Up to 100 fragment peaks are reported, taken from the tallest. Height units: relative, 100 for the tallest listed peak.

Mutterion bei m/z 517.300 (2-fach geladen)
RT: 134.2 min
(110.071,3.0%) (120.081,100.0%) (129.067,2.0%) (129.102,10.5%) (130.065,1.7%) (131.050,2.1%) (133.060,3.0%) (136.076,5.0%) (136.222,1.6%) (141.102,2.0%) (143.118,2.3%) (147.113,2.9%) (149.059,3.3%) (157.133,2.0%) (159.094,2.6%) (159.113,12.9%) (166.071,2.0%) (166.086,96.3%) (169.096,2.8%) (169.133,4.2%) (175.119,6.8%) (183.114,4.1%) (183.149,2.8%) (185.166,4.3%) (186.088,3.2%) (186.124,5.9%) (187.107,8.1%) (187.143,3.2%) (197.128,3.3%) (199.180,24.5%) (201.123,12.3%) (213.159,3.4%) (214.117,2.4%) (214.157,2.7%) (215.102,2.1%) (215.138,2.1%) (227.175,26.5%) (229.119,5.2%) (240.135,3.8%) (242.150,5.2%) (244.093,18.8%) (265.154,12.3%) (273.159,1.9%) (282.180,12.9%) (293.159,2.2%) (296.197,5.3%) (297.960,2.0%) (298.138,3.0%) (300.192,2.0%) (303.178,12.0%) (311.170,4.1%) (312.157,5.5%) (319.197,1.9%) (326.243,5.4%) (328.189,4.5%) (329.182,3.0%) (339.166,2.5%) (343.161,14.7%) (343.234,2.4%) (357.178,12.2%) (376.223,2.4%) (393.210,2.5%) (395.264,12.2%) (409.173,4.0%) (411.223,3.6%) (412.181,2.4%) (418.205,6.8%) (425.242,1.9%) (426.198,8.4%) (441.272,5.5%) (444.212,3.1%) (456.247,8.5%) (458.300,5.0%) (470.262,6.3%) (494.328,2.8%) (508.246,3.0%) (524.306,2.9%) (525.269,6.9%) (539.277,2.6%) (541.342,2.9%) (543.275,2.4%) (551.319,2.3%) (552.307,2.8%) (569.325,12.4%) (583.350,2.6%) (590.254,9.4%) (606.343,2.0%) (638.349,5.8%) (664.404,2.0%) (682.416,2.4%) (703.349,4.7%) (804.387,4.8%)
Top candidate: ILVDQLSVF
Estimated confidence: near certain
Modified residues: none
Formula: C49H80N10O14
Monoisotopic mass: 1032.5855 Da
Intensity explained: 64%
Cleavages seen: 7 of 8
Protein match: DNA-directed RNA polymerase subunit alpha (rpoA, Q1LI63)
Location: 219-227
Organism: Cupriavidus metallidurans
Neutral mass: 1032.585 Da
Termini: one end was not made by the enzyme
Residues the ladder does not order: none
Marked peaks:
- imm(F), 120.081
- int. SV-CO, 159.113
- y1, 166.086
- int. SV-H2O, 169.096
- int. LS-H2O, 183.114
- int. LV-CO, 185.166
- int. SV, 187.107
- a2, 199.180
- int. LS, 201.123
- int. LV, 213.159
- int. QL-CO, 214.157
- int. VD, 215.102
- b2, 227.175
- int. QL, 242.150
- int. DQ, 244.093
- y2, 265.154
- int. LSV-H2O, 282.180
- int. LSV, 300.192
- int. QLS-H2O, 311.170
- b3, 326.243
- int. QLS, 329.182
- int. VDQ, 343.161
- int. DQL, 357.178
- b4, 441.272
- int. DQLS, 444.212
- int. LVDQ, 456.247
- b5-H2O, 551.319
- b5-NH3, 552.307
- b5, 569.325
- b6-H2O, 664.404
- b6, 682.416

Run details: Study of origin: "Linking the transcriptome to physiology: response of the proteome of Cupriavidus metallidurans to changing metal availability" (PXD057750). Sampled organism(s): Cupriavidus metallidurans CH34. Sample details: medium: Tris-buffered mineral salt medium with sodium gluconate. The proteins had been digested by trypsin. Acquisition details: instrument Orbitrap Exploris 480, fragmentation HCD.